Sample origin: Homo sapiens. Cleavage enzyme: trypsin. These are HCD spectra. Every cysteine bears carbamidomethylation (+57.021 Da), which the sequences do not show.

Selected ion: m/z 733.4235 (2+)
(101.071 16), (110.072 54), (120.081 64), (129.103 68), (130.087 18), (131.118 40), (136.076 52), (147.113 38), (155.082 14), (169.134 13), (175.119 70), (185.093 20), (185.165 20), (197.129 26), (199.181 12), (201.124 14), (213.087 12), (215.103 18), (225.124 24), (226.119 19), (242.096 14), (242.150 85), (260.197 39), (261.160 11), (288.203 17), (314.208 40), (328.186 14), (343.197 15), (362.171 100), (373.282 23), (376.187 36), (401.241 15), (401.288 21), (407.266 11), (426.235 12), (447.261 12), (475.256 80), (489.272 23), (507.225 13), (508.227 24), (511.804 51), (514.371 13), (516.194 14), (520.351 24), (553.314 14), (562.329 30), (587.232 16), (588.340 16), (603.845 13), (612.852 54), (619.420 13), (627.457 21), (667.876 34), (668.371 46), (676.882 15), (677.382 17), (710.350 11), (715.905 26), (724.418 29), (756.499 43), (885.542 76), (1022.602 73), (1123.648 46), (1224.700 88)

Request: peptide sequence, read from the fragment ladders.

Precursor m/z = 733.4235, charge = 2+, neutral mass = 1464.832 Da.

y ions: C-terminus first, starting mass water plus a proton (19.018):
y1 175.119: +156.101 = R
y2 288.203: +113.084 = L/I
y3 401.288: +113.085 = L/I
y4 514.371: +113.083 = L/I
y5 627.457: +113.086 = L/I
y6 756.499: +129.042 = E
y7 885.542: +129.043 = E
y8 1022.602: +137.060 = H
y9 1123.648: +101.046 = T
y10 1224.700: +101.052 = T
MH+ exceeds the last y ion by 241.14, corresponding to a gap that fits L/I + Q (order open)

b series read N-terminus first; origin at a proton (1.007):
b2 242.150: +241.143 = a gap that fits L/I + Q (order open)
b3 343.197: +101.047 = T
b? 710.350: +367.153 = a stretch of undetermined residues

Partial sequence: [gap 241.143]TTHEELLLLR. L = Leu or Ile.

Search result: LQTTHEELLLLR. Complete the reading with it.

- LQ: calculated 241.143, observed 241.143
The peptide's calculated mass is 1464.830 Da.

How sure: secure
Fragment ions: y_10+ = 1224.70 | b_2+ = 242.15 | y_7+ = 885.54 | y_8+ = 1022.60 | y_1+ = 175.12 | immonium H = 110.07 | y_10++ = 612.85 | y_8++ = 511.80 | y_11-NH3++ = 668.37 | y_9+ = 1123.65 | y_6+ = 756.50 | y_11-H2O++ = 667.88 | y_9++ = 562.33 | precursor-H2O++ = 724.42 | b_2-NH3+ = 225.12 | y_5+ = 627.46 | y_3+ = 401.29 | y_2+ = 288.20 | y_11++ isotope = 677.38 | immonium Q = 101.07 | y_11++ = 676.88 | b_3+ = 343.20 | y_10-H2O++ = 603.85 | y_4+ = 514.37 | b_4-H2O+ = 426.24 | b_6+ = 710.35